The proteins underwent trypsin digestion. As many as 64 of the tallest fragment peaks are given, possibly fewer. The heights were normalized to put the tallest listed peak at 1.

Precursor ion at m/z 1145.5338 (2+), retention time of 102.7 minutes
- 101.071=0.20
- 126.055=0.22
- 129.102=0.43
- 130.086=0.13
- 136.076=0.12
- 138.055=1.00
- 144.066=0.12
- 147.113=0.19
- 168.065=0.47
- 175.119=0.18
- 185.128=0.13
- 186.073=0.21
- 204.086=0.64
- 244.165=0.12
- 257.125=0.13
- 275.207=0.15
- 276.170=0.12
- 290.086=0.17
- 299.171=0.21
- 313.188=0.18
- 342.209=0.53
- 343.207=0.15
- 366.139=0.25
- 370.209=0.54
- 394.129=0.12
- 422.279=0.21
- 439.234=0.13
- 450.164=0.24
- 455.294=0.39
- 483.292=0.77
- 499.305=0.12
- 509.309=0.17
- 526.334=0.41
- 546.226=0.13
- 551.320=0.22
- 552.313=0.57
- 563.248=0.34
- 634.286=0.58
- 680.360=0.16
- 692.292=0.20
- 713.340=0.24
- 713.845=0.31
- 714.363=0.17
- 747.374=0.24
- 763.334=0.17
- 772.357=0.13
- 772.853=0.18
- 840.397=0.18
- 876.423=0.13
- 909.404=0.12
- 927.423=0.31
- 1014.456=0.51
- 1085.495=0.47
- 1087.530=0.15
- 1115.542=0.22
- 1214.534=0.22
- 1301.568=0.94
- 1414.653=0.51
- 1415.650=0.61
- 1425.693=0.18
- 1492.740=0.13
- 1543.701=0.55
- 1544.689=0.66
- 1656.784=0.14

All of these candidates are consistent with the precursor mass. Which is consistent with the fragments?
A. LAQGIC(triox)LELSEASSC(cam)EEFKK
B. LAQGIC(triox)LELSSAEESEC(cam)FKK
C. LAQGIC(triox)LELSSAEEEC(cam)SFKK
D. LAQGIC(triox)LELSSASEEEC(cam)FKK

A

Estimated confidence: very likely, 90%
Annotation: 147.113 is y1, 275.207 is y2, 422.279 is y3, 551.320 is y4, 680.360 is y5, 840.397 is y6, 927.423 is y7, 1014.456 is y8, 1085.495 is y9, 1214.534 is y10, 1301.568 is y11, 1414.653 is y12, 1543.701 is y13, 772.357 is y13++, 1656.784 is y14, 185.128 is b2, 313.188 is b3, 370.209 is b4, 483.292 is b5, 634.286 is b6, 747.374 is b7, 876.423 is b8, 129.102 is y1-H2O, 130.086 is y1-NH3, 909.404 is y7-H2O, 763.334 is y13-H2O++, 455.294 is a5, 257.125 is int AQG, 276.170 is int FK, 299.171 is int QGI, 394.129 is int C(triox)LE, 450.164 is int QGIC(triox), 101.071 is Imm-Q, 772.853 is y13++ isotope, 1415.650 is y12 isotope